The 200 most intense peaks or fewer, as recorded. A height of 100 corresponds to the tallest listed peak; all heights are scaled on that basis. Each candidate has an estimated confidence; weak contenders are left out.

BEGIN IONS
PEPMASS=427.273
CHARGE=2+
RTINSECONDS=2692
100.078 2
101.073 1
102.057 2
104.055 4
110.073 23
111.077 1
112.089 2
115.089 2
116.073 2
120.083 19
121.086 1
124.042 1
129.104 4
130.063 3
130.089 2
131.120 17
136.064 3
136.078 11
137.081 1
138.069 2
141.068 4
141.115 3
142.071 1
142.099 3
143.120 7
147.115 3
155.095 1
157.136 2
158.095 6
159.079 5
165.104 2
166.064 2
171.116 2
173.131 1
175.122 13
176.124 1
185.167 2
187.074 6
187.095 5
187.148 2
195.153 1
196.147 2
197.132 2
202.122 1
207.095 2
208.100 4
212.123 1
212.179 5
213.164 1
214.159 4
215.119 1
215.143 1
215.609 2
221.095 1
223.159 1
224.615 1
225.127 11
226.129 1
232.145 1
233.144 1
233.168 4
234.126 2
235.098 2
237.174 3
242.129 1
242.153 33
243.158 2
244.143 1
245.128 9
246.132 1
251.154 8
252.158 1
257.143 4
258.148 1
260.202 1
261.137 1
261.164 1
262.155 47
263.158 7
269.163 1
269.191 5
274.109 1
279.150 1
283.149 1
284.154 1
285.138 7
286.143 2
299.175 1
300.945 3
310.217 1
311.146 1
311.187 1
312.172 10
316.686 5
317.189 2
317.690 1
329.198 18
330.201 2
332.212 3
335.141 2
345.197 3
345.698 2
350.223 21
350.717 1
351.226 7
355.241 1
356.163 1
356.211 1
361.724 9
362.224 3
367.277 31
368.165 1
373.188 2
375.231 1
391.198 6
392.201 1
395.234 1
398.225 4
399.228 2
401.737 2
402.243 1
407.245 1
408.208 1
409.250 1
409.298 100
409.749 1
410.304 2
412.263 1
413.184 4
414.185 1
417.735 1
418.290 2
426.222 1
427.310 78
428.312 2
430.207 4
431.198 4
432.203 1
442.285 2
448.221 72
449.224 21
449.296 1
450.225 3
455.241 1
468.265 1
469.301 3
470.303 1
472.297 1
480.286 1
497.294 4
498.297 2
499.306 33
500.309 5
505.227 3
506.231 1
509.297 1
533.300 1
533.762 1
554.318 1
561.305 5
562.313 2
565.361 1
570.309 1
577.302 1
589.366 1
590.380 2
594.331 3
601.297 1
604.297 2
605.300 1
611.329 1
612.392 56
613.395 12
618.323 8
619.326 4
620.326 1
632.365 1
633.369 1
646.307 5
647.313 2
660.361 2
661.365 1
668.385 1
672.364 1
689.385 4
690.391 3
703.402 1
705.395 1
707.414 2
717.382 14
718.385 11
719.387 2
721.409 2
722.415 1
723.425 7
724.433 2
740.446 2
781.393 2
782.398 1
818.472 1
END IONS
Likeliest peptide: LQIGIPGR (high)
PTMs: none | Chemical formula: C38H68N12O10 | Calculated monoisotopic mass: 852.5181 Da | Intensity explained: 22% | Cleavages seen: 7 of 7 | Order not fixed by the main ion series: none
Peak identities:
101.073 immonium Q
112.089 immonium R-NH3
158.095 y1-NH3+
175.122 y1+
176.124 y1+ 13C
214.159 a2+
215.119 y2-NH3+
225.127 b2-NH3+
226.129 b2-NH3+ 13C
232.145 y2+
242.153 b2+
243.158 b2+ 13C
299.175 int. QIG
311.187 y3-H2O+
312.172 y3-NH3+
329.198 y3+
330.201 y3+ 13C
355.241 b3+
395.234 b4-NH3+
412.263 b4+
442.285 y4+
499.306 y5+
500.309 y5+ 13C
612.392 y6+
613.395 y6+ 13C
723.425 y7-NH3+
724.433 y7-NH3+ 13C
740.446 y7+

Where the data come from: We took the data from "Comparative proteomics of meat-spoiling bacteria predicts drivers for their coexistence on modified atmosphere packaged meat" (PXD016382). Five meat-spoiling bacteria (Brochothrix thermosphacta and four lactic acid bacteria of the genera Carnobacterium and Leuconostoc) were grown in a meat simulation medium under constant aeration with air, 100% N2, 30% CO2/70% O2 or 30% CO2/70% N2. The study asks how oxygen and carbon dioxide reshape each species' proteome, using label-free quantitative proteomics of exponential-phase cells from triplicate cultures. Experimental condition: material: bacterial cells; medium: meat simulation medium; time: exponential growth phase. Digest: trypsin. Spectra were acquired by HCD fragmentation; the instrument was Q Exactive HF-X.